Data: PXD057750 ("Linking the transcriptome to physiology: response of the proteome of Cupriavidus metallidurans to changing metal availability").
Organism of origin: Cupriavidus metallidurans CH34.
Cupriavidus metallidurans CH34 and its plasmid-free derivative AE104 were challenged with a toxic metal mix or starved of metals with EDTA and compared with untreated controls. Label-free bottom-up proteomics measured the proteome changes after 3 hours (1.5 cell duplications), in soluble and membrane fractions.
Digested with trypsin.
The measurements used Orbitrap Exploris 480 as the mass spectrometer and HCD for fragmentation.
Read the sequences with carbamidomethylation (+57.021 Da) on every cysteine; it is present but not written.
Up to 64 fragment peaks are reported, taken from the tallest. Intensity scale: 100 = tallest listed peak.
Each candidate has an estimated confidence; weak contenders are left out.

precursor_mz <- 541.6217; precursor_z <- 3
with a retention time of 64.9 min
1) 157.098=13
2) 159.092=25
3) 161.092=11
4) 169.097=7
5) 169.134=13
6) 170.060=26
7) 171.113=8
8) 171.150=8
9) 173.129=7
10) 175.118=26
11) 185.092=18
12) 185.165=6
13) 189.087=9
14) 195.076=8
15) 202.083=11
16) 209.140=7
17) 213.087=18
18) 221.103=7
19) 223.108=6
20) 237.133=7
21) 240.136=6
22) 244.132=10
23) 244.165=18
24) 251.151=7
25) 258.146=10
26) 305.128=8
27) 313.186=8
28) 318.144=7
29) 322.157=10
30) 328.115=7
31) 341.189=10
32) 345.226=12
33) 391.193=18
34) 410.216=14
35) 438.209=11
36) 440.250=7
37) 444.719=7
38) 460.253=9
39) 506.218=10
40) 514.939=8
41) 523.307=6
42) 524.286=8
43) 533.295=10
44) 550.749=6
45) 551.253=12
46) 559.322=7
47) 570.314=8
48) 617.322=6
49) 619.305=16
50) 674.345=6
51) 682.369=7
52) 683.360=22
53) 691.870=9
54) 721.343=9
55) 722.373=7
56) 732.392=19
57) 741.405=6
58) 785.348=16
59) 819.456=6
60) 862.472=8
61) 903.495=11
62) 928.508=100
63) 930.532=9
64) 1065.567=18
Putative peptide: SGLSNVHPVLIDSER
P(correct): 99%
Molecular formula: C69H115N21O24; Calculated monoisotopic mass: 1621.8424 Da; Precursor mass error: +0.5 ppm; Explained intensity: 35%; Cleavages seen: 8 of 14; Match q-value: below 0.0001; Source protein: tRNA and rRNA cytosine-C5-methylase (sun1, Q1LJC6); Protein positions: 314-328; Species: Cupriavidus metallidurans; Observed mass: 1621.843 Da; Residues whose order the peaks leave open: S1-L3, S4-V6, P8-V9, S13-E14
Peak labels: 175.118 is y1; 240.136 is b3-H2O; 258.146 is b3; 391.193 is y3; 438.209 is internal SNVH; 506.218 is y4; 524.286 is y9-H2O^2; 559.322 is b11^2; 619.305 is y5; 683.360 is y12^2; 732.392 is y6; 928.508 is y8; 1065.567 is y9